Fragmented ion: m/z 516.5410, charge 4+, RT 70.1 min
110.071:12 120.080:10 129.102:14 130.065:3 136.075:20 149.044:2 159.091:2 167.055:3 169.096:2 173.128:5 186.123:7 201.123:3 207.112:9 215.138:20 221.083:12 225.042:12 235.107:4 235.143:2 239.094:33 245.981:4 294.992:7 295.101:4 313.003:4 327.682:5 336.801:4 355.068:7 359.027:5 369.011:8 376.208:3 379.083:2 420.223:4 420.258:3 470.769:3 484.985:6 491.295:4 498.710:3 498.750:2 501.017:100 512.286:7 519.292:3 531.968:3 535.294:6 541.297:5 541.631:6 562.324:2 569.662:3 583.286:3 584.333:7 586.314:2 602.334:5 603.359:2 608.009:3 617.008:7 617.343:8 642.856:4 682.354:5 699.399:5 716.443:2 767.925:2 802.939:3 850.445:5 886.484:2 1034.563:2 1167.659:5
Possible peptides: {"YAGKYVPAIAHLIHSLNPV": "firm, 99%"}
Modified residues: none
Elemental formula: C98H151N25O24
Matched intensity: 29%
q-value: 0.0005
Protein match: Probable serine carboxypeptidase CPVL (CPVL, Q9H3G5)
Location: 205-223
Taxon: Homo sapiens
Measured neutral mass: 2062.135 Da
Order not fixed by the main ion series: Y1-A2, G3-K4, P7-A8, I9-A10, L16-N17, P18-V19
Peak annotations:
| m/z | ion |
|---|---|
| 110.07 | imm H |
| 136.08 | imm Y |
| 207.11 | a2 |
| 215.14 | y2 |
| 235.11 | b2 |
| 420.22 | b4 |
| 512.29 | b14^3 |
| 541.30 | b15^3 |
| 541.63 | b15^3 M+1 |
| 583.29 | b5 |
| 586.31 | b11^2 |
| 603.36 | PAIAHL internal |
| 617.01 | b17^3 |
| 617.34 | b17^3 M+1 |
| 642.86 | b12^2 |
| 682.35 | b6 |
| 699.40 | b13^2 |
| 767.93 | b14^2 |
| 850.45 | b8 |
| 1034.56 | b10 |

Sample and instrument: The origin of the sample is Homo sapiens. Recorded for this sample: material: tumor tissue; clinical group: clear cell renal cell carcinoma; extract: HLA class II peptides (Tü39 and L243 immunoprecipitation). Peptides analyzed as is, no protease digest. Instrument used: LTQ Orbitrap. Fragmentation used: HCD.